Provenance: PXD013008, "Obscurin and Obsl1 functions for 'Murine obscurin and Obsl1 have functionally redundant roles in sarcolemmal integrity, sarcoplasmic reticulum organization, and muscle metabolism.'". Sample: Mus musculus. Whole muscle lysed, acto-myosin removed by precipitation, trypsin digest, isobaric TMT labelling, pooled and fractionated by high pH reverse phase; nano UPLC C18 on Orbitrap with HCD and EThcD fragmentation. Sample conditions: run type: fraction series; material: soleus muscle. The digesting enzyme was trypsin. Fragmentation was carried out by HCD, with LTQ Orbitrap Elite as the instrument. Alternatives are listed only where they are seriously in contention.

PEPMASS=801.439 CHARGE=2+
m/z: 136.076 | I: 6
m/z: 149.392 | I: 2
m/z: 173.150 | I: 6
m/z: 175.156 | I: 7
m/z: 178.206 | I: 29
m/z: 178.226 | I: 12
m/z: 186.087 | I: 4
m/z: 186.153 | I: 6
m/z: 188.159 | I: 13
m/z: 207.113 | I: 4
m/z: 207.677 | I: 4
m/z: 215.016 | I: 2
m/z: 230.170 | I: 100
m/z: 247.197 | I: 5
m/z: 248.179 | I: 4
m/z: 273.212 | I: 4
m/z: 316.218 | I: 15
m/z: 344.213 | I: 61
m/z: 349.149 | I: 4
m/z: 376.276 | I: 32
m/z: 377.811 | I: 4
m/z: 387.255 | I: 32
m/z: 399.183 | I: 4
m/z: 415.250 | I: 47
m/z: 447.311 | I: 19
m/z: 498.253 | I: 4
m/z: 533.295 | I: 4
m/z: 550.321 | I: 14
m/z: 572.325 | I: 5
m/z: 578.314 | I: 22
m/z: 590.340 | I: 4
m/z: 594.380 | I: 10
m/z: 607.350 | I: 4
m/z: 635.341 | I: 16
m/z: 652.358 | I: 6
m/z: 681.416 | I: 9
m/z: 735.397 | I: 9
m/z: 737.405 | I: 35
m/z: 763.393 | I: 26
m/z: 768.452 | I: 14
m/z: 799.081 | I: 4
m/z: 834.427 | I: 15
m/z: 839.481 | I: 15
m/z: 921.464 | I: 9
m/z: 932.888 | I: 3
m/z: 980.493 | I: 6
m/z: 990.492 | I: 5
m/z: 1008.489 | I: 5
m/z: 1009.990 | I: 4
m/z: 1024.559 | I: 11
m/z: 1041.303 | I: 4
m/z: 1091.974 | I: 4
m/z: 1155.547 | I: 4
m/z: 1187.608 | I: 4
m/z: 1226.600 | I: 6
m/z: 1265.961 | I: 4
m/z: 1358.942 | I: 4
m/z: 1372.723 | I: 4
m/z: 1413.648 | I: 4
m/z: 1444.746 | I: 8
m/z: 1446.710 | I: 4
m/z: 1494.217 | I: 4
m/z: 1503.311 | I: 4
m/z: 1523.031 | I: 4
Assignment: (tmt)-NAYGQASSFAK(tmt), 99%
Theoretical neutral mass: 1600.8615 Da | Bonds covered: 10 of 10 | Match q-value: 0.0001 | Protein's organism: Mus musculus | Neutral mass: 1600.863 Da | Order taken from the database: none
Fragment assignments: {"136.076": "imm. Y", "186.087": "int. GQ", "230.170": "intact tag", "316.218": "a1", "344.213": "b1", "349.149": "int. YGQ", "376.276": "y1", "387.255": "a2", "415.250": "b2", "447.311": "y2", "550.321": "a3", "578.314": "b3", "594.380": "y3", "635.341": "b4", "681.416": "y4", "735.397": "a5", "763.393": "b5", "768.452": "y5", "834.427": "b6", "839.481": "y6", "921.464": "b7", "980.493": "a8", "990.492": "b8-H2O", "1008.489": "b8", "1024.559": "y8", "1155.547": "b9", "1226.600": "b10"}